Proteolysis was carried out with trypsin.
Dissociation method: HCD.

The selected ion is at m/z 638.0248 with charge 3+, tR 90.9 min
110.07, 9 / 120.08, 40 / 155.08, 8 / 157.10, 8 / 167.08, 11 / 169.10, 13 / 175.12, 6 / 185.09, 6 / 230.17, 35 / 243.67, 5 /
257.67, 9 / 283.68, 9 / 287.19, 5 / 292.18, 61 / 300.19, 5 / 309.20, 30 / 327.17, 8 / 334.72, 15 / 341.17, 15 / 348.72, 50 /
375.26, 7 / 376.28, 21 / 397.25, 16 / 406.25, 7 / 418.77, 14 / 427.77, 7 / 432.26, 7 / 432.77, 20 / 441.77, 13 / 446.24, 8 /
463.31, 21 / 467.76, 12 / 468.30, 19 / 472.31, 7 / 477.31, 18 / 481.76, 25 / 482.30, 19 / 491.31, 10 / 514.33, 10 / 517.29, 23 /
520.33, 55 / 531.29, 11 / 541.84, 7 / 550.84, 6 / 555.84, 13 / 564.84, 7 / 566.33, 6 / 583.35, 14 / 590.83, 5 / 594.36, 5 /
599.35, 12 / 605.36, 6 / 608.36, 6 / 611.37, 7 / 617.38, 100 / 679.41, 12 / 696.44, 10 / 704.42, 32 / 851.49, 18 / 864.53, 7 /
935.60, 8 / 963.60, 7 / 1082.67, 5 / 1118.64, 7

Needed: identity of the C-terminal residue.
Lysine, symbol K.

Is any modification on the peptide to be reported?
Yes. To be listed: a TMT 6/10/11-plex tag on the N-terminus, phosphorylation on S3 and a TMT 6/10/11-plex tag on K13.

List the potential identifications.
#1 [+229.1629]-QRS[+79.9663]LPAVFSPGSK[+229.1629], near certain

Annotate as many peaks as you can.
imm F: 120.08
PG internal: 155.08
SP-CO internal: 157.10
SP-H2O internal: 167.08
PA internal: 169.10
SP internal: 185.09
cleaved tag: 230.17
b(2) 2+: 257.67
b(3)-H3PO4 2+: 292.18
y(4)-H2O 2+: 300.19
y(4) 2+: 309.20
b(3) 2+: 341.17
b(4)-H3PO4 2+: 348.72
y(1): 376.28
b(5)-H3PO4 2+: 397.25
b(6)-H3PO4 2+: 432.77
b(5) 2+: 446.24
y(2): 463.31
b(6) 2+: 481.76
b(7)-H3PO4 2+: 482.30
b(2): 514.33
y(3): 520.33
b(7) 2+: 531.29
b(8)-H3PO4 2+: 555.84
b(3)-H3PO4: 583.35
b(9)-H3PO4 2+: 599.35
precursor-H3PO4 3+: 605.36
y(4): 617.38
b(4)-H3PO4: 696.44
y(5): 704.42
y(6): 851.49
b(6)-H3PO4: 864.53
b(7)-H3PO4: 963.60
y(9): 1118.64

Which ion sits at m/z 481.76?
For m/z 481.76, the assignment is b(6) 2+: the first 6 residues (QRSLPA), charge 2+.

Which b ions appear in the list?
b2, b3, b5, b6 and b7.

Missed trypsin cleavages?
The number of missed sites is 1: after R2.